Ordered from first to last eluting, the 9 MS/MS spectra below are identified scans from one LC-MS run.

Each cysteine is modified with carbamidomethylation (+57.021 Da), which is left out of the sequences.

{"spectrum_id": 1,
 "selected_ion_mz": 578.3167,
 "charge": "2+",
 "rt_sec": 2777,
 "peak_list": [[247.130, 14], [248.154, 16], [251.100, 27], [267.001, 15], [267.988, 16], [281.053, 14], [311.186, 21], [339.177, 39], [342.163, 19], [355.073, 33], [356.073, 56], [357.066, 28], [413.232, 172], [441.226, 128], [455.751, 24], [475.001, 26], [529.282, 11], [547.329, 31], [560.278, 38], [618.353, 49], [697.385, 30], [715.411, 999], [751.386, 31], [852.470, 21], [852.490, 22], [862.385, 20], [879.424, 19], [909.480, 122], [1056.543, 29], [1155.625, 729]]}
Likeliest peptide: VFGHPASIATR
Conf.: 99%
Backbone bonds with an ion: 6 of 10
Annotated peaks: {"a4": 413.23, "b4": 441.23, "y5": 547.33, "y6": 618.35, "y7": 715.41, "y8": 852.47, "y9": 909.48, "y10": 1056.54, "prec": 1155.63}

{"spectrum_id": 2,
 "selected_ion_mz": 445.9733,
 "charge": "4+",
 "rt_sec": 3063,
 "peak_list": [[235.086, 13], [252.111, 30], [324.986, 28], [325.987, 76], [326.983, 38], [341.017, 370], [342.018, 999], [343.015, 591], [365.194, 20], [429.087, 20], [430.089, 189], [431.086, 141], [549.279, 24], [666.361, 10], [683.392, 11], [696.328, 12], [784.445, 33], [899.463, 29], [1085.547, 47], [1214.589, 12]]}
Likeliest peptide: NHITTEWDTPRPSAR
Conf.: 90%
Backbone bonds with an ion: 7 of 14
Annotated peaks: {"b2-NH3": 235.09, "b2": 252.11, "b3": 365.19, "b5-H2O": 549.28, "y6-NH3": 666.36, "y6": 683.39, "b6": 696.33, "y7": 784.45, "y8": 899.46, "y9": 1085.55, "y10": 1214.59}

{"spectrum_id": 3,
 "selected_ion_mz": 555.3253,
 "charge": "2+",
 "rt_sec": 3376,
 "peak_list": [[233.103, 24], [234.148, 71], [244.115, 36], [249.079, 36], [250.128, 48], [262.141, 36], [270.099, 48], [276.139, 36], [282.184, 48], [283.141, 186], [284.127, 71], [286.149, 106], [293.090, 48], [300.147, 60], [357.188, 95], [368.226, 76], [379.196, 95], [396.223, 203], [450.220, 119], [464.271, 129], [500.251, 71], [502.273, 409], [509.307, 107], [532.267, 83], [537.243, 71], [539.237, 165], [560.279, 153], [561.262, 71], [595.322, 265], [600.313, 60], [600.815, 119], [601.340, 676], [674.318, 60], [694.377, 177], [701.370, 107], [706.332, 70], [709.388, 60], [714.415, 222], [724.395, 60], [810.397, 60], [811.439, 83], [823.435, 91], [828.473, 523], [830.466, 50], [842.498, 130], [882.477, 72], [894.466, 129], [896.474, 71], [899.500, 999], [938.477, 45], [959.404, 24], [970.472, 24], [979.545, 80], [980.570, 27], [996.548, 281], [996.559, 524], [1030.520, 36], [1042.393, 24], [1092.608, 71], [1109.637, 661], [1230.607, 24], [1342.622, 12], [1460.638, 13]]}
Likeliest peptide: LPANLVQAQR
Conf.: 99%
Backbone bonds with an ion: 6 of 9
Annotated peaks: {"b3": 282.18, "PAN internal": 283.14, "y2-NH3": 286.15, "y3-NH3": 357.19, "a4": 368.23, "b4-NH3": 379.20, "b4": 396.22, "y4": 502.27, "b5": 509.31, "y5": 601.34, "y6": 714.42, "y7-NH3": 811.44, "y7": 828.47, "y8-NH3": 882.48, "y8": 899.50, "y9-NH3": 979.55, "y9": 996.56, "prec": 1109.64}

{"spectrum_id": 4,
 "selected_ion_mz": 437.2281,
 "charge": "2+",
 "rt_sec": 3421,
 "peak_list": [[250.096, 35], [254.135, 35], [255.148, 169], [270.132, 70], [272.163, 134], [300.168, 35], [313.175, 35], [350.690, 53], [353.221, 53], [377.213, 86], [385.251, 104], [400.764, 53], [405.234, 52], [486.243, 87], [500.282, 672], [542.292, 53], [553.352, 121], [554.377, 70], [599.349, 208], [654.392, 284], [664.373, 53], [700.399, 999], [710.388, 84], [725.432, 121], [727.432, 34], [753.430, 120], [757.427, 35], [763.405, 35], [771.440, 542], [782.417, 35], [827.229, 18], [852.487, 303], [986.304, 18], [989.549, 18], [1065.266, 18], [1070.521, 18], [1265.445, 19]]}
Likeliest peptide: (+42.01)-MTVVPER
Conf.: 95%
Backbone bonds with an ion: 3 of 6
Annotated peaks: {"y4": 500.28, "y5": 599.35, "y6": 700.40}

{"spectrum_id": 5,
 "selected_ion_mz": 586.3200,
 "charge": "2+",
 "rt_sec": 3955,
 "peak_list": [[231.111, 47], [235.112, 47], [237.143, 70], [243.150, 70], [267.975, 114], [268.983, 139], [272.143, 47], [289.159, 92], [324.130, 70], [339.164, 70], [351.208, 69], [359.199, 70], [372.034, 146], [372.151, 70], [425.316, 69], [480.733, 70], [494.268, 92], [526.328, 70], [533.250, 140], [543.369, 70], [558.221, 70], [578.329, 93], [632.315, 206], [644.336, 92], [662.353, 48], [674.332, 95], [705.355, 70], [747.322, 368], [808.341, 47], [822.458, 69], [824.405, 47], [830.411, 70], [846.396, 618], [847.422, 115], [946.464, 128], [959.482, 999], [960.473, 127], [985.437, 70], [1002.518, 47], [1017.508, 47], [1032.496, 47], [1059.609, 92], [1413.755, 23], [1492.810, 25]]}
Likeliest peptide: IVIVDVDENR
Conf.: 90%
Backbone bonds with an ion: 4 of 9
Annotated peaks: {"y2": 289.16, "b4": 425.32, "y6": 747.32, "y7": 846.40, "y8": 959.48}

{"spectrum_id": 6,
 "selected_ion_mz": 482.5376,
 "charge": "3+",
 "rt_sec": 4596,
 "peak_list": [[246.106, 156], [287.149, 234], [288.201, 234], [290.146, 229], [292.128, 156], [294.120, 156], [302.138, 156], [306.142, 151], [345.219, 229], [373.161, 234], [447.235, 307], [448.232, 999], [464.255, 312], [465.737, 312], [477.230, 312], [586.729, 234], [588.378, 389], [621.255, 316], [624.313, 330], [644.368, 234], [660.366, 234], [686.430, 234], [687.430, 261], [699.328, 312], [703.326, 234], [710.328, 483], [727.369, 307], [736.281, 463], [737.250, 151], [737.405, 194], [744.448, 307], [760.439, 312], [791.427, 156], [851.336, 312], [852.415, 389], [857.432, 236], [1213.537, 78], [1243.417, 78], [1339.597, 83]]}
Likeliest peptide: DKDDFDDFCLR
Conf.: 90%
Backbone bonds with an ion: 4 of 10
Annotated peaks: {"y2": 288.20, "y3": 448.23, "b5": 621.26, "y5": 710.33, "b6": 736.28}

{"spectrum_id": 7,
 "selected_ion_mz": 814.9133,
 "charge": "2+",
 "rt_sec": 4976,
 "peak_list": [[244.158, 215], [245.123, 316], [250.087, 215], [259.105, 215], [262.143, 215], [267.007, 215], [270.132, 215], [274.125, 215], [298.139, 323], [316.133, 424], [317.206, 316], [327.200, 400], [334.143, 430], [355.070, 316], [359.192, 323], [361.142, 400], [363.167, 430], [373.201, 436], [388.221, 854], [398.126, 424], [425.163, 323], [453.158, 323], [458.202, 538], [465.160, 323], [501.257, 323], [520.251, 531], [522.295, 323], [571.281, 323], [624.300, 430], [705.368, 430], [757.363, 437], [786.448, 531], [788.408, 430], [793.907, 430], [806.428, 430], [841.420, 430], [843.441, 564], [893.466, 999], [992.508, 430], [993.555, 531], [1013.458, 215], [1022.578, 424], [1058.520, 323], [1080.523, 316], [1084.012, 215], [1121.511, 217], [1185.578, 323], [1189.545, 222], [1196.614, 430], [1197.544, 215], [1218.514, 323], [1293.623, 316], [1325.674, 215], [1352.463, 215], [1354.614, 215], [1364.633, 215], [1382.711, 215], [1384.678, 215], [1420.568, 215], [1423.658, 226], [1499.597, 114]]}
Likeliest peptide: VFGEGFVSTGGLETTK
Conf.: 90%
Backbone bonds with an ion: 6 of 15
Annotated peaks: {"y7": 705.37, "y8-H2O": 788.41, "y8": 806.43, "y9": 893.47, "y10": 992.51, "y12": 1196.61, "y13": 1325.67}

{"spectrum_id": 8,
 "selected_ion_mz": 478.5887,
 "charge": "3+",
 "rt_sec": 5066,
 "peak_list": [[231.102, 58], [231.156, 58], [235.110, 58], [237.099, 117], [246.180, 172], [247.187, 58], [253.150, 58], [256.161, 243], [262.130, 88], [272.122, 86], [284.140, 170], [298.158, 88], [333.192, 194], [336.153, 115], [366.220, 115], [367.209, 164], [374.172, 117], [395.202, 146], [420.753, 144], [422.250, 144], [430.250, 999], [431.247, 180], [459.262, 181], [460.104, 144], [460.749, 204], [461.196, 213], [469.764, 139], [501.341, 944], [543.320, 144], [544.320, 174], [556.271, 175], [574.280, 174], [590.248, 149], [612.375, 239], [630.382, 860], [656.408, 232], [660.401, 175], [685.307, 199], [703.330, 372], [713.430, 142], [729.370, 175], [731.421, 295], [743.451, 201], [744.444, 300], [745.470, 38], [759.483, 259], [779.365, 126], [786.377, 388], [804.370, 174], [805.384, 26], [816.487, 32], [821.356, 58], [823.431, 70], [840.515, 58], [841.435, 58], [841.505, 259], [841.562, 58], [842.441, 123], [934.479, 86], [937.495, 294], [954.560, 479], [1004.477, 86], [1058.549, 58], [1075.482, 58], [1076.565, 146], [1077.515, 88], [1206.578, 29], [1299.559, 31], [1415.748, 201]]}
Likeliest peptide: LPEFSETEAALVK
Conf.: 98%
Backbone bonds with an ion: 7 of 12
Annotated peaks: {"y2": 246.18, "EAA internal": 272.12, "y7++": 366.22, "PEF internal": 374.17, "y5": 501.34, "b5-H2O": 556.27, "b5": 574.28, "PEFSE internal": 590.25, "y6-H2O": 612.38, "y6": 630.38, "b6-H2O": 685.31, "b6": 703.33, "y7-H2O": 713.43, "y7": 731.42, "b7-H2O": 786.38, "b7": 804.37, "b9": 1004.48, "b10": 1075.48, "y10-H2O": 1076.57, "y11-NH3": 1206.58}

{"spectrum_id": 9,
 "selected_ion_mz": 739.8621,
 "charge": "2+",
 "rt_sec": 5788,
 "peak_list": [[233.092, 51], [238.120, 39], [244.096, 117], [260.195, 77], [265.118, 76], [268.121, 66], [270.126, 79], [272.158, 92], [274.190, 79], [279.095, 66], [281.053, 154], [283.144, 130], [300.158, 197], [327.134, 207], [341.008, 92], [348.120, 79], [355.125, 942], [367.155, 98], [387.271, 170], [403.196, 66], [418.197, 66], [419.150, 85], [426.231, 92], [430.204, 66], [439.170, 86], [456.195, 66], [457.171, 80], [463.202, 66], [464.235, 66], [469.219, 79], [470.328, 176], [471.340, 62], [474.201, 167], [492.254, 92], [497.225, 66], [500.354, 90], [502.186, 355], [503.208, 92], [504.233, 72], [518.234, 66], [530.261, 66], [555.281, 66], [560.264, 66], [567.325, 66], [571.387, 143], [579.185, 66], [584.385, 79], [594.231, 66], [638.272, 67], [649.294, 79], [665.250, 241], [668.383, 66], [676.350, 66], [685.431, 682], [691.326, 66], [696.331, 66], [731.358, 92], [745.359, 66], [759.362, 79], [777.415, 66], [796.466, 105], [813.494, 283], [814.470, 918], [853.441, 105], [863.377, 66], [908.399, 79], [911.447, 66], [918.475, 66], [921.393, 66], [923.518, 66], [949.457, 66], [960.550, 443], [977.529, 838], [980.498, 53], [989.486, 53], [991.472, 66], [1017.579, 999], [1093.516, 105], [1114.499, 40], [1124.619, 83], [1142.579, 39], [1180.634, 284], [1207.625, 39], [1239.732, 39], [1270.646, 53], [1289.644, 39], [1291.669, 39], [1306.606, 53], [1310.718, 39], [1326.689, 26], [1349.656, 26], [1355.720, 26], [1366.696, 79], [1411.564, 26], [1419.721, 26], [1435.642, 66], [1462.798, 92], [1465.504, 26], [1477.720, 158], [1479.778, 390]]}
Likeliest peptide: (-17.03)-QDQFYETNPLLK
Conf.: 99%
Backbone bonds with an ion: 7 of 11
Annotated peaks: {"y2": 260.20, "a3": 327.13, "b3": 355.13, "TNPL internal": 426.23, "y4": 470.33, "a4": 474.20, "b4": 502.19, "y5": 584.39, "b5": 665.25, "y6": 685.43, "prec-NH3++": 731.36, "y7-H2O": 796.47, "y7": 814.47, "y8": 977.53, "y9": 1124.62, "y11-H2O": 1349.66}

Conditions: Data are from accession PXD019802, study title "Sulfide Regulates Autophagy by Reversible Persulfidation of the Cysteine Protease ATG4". The sample was prepared from Arabidopsis thaliana. Experimental condition: genotype: wild type; material: leaf; treatment: abscisic acid; time: 3 h; medium: soil; extract: persulfidated proteins (tag-switch, streptavidin enrichment). Proteins were proteolysed with trypsin. Spectra were acquired on TripleTOF 5600.